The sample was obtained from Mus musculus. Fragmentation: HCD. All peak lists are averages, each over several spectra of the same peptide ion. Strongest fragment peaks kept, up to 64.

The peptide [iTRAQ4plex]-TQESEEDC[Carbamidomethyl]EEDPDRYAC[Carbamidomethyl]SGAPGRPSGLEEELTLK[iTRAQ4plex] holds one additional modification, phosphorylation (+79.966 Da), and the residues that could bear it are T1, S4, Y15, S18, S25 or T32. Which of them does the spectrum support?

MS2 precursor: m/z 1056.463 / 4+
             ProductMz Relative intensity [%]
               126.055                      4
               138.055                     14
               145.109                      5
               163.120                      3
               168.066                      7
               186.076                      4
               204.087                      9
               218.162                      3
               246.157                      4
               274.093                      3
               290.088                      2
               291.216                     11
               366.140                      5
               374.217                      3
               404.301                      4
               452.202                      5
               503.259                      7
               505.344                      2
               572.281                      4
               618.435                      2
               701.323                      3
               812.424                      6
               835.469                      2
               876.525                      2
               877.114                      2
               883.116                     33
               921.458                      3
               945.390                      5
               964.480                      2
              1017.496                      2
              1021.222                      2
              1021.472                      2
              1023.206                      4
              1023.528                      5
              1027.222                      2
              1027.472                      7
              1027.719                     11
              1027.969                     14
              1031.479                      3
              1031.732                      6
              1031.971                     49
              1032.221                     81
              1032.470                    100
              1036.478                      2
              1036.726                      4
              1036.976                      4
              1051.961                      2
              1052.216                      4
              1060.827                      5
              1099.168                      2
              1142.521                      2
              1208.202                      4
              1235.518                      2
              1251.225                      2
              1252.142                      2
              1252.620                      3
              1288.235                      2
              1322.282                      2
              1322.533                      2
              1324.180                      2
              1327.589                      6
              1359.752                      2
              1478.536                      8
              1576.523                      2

The signal assigned to b1+ at 246.157, b2+ at 374.217 and b3+ at 503.259 is compatible with S4 and not with T1. The ions y21+++ at 812.424, y23+++ at 883.116 and y27+++ at 1060.827 fit S4 and not Y15. The assignment to S4 agrees with y21+++ at 812.424, y23+++ at 883.116 and y27+++ at 1060.827, while the assignment to S18 does not. [iTRAQ4plex]-TQES[Phospho]EEDC[Carbamidomethyl]EEDPDRYAC[Carbamidomethyl]SGAPGRPSGLEEELTLK[iTRAQ4plex], with S4 as the site.

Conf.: 0.99
Peak annotations:
145.109  intact tag
218.162  a1+
246.157  b1+
291.216  y1+
374.217  b2+
404.301  y2+
503.259  b3+
505.344  y3+
572.281  b4-H3PO4+
618.435  y4+
701.323  b5-H3PO4+
812.424  y21+++
835.469  y14++
876.525  y6+
883.116  y23+++
921.458  y24+++
945.390  b7-H3PO4+
964.480  y25+++
1031.971  precursor-H3PO4++++
1032.221  precursor-H3PO4++++ 13C
1032.470  precursor-H3PO4++++ 13C2
1051.961  precursor-H2O++++
1052.216  precursor-NH3++++
1060.827  y27+++
1099.168  y28+++
1324.180  y23++
1359.752  y11+
1478.536  b11-H3PO4+
1576.523  b11+